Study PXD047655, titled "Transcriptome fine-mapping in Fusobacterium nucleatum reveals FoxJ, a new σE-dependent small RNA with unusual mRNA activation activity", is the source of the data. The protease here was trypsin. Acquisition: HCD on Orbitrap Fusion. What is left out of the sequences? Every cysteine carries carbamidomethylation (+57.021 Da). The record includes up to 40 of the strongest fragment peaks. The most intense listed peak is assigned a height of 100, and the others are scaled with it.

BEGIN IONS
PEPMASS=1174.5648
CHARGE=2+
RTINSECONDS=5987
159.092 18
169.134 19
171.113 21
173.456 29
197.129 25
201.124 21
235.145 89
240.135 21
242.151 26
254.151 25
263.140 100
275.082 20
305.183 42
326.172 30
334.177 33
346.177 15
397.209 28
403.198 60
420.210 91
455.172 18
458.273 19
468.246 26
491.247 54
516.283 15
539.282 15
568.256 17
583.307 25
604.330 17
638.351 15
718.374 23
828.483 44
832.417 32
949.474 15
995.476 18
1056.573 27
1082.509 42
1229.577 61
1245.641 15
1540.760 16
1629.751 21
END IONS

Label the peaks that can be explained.
  305.183 y3 +GTK
  420.210 y4 +N(deam)
  491.247 y5 +A
  604.330 y6 +L
  718.374 y7 +N
  832.417 y8 +N
  995.476 y9 +Y
  1082.509 y10 +S
  1229.577 y11 +F
  1540.760 y14 +PTI
  263.140 b2 +YV
  334.177 b3 +A
  403.198 b4-H2O
  516.283 b5-H2O
  235.145 a2
  171.113 int. VA
  201.124 int. SI
  275.082 int. CGG

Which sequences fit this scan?
YVASICGGPTIFSYNNLAN(deam)GTK
Match confidence: 99%

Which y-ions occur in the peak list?
y3, y4, y5, y6, y7, y8, y9, y10, y11 and y14.

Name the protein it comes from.
DJ-1 family protein (HMPREF0397_0950, D5RCL5), residues 97 to 118.

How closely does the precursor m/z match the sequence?
The calculated value is m/z 1174.5650, and the resulting error is -0.2 ppm.